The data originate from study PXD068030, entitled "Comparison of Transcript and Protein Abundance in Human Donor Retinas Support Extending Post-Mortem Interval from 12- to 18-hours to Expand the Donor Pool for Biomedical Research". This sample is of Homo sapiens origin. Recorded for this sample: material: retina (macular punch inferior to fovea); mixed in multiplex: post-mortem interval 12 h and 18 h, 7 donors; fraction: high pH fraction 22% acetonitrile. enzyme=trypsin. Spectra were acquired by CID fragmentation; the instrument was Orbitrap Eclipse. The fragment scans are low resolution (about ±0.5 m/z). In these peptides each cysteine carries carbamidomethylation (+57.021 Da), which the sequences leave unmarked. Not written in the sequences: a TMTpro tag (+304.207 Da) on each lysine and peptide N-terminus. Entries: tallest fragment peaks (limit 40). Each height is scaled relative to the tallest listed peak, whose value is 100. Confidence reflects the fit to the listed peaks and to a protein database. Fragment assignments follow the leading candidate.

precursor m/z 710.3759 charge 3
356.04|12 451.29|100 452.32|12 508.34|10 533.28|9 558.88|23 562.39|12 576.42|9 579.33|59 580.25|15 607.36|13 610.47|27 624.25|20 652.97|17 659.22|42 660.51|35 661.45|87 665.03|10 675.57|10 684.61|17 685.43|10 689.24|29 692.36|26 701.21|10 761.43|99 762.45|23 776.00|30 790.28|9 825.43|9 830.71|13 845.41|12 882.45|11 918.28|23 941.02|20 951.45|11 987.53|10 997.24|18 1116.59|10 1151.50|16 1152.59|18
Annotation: 451.29 y1; 761.43 b4; 579.33 y2; 776.00 b11(2+); 692.36 y3-H2O; 558.88 b7(2+); 762.45 b4 iso1; 624.25 b8(2+); 652.97 b9(2+); 580.25 y2 iso1; 452.32 y1 iso1; 562.39 y2-NH3; 882.45 y5; 1116.59 b7; 987.53 b6; 825.43 y4
Leading candidate: LETLPEEMGDMQK
How sure: 0.99
PTMs: only the fixed ones
Monoisotopic mass: 2128.1041 Da
Precursor mass error: +0.8 ppm
Matched intensity: 50%
Bond coverage: 7 of 12
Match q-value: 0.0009
Organism: Homo sapiens
Observed mass: 2128.106 Da
Residues the ladder does not order: L1-L4, P5-E6, D10-M11